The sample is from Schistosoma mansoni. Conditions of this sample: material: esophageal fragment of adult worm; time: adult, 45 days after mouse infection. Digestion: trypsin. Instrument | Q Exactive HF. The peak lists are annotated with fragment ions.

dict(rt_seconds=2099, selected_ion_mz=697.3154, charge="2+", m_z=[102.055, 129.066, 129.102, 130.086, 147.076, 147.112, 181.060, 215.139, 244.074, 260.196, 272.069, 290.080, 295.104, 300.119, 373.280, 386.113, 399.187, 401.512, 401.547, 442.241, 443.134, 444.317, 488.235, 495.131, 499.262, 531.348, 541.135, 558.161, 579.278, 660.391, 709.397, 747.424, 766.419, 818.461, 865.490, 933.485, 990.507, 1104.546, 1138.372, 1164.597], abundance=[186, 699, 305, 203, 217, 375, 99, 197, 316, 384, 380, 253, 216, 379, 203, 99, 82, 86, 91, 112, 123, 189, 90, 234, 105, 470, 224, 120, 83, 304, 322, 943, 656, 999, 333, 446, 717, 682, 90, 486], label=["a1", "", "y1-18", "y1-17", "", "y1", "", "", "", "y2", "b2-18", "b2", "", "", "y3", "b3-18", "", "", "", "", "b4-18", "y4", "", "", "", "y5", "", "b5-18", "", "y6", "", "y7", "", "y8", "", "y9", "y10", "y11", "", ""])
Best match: EC(cam)NGDASESALLK
Certainty: secure
Elemental formula: C55H92N16O24S; Precursor mass error: -2.1 ppm; Bonds covered: 11 of 12; Order not shown by the fragments: E1-C2